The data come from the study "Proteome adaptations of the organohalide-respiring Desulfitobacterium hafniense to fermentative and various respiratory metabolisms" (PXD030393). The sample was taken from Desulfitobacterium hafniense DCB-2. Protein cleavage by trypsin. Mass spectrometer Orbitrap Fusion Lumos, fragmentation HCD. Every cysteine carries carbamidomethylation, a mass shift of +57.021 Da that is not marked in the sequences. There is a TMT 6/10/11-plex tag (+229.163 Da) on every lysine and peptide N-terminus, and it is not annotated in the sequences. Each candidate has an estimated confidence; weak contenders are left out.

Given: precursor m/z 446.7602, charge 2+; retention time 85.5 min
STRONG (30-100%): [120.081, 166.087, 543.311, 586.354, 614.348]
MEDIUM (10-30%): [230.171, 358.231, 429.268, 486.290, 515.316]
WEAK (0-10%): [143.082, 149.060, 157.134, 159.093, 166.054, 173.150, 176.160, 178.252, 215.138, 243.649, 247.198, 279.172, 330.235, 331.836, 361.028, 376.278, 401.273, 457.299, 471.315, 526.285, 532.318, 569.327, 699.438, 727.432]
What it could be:
- QAGGAIF [0.99]
PTMs: only the fixed ones
Formula: C38[13C]4H66N9[15N]O11
Calculated mass: 891.5017 Da
Explained intensity: 94%
Backbone bonds with an ion: 6 of 6
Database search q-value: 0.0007
Protein match: Polyribonucleotide nucleotidyltransferase (pnp, B8FR00)
Protein's organism: Desulfitobacterium hafniense
Identified fragments:
543.311,b4
614.348,b5
586.354,a5
120.081,imm F
166.087,y1
358.231,b1
230.171,whole tag
486.290,b3
429.268,b2
515.316,a4
330.235,a1
699.438,a6
727.432,b6
401.273,a2
279.172,y2
526.285,b4-NH3